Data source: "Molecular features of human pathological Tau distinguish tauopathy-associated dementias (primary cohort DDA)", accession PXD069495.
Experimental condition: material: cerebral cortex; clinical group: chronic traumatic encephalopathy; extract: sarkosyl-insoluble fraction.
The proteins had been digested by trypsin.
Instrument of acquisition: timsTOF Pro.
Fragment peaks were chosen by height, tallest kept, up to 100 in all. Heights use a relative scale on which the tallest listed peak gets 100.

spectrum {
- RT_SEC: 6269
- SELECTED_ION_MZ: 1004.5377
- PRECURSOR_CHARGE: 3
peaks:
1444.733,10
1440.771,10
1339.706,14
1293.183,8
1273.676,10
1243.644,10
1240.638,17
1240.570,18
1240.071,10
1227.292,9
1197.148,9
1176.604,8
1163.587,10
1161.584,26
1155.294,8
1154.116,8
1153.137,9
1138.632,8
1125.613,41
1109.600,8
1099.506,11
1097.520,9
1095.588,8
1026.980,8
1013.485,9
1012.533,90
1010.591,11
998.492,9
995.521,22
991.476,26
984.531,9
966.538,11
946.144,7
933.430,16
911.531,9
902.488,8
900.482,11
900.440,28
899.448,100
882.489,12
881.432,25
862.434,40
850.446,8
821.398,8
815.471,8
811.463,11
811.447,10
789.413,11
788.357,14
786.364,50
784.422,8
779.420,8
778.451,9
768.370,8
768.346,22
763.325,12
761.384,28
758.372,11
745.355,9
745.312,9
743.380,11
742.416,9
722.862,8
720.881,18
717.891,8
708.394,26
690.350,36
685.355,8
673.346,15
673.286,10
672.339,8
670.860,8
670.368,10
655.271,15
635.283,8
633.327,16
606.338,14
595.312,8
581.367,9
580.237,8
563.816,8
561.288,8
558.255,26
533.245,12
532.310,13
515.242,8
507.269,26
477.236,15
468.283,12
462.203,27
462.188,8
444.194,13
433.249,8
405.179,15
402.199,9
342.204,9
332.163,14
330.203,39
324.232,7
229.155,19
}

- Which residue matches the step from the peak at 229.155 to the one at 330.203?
  The two peaks differ by 101.048; this matches threonine (T), residue mass 101.048.

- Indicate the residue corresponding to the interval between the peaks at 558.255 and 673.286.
  Difference 115.031, in line with aspartate (D) (residue mass 115.027).

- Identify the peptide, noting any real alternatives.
  SENVQDLLLLDVTPLSLGIETAGGVM[Oxidation]TPL, very strong

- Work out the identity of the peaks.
  229.155 (y2); 330.203 (y3); 477.236 (y4); 633.327 (y6); 690.350 (y7); 761.384 (y8); 862.434 (y9); 991.476 (y10); 1161.584 (y12); 558.255 (b5); 673.286 (b6); 786.364 (b7); 899.448 (b8); 1012.533 (b9); 1125.613 (b10); 1240.638 (b11); 1339.706 (b12); 1440.771 (b13); 672.339 (y7-H2O); 743.380 (y8-H2O); 655.271 (b6-H2O); 768.346 (b7-H2O); 881.432 (b8-H2O); 758.372 (a7); 984.531 (a9); 342.204 (int(DLL)); 405.179 (int(GVM[Oxidation]T)); 468.283 (int(PLSLG)); 581.367 (int(PLSLGI))

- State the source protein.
  Heat shock-related 70 kDa protein 2 (HSPA2, P54652), residues 388 to 416.

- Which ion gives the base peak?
  m/z 899.448 is identified as b8, representing the first 8 residues (SENVQDLL), charge 1+.

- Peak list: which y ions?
  y2, y3, y4, y6, y7, y8, y9, y10 and y12.

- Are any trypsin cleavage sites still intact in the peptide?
  No.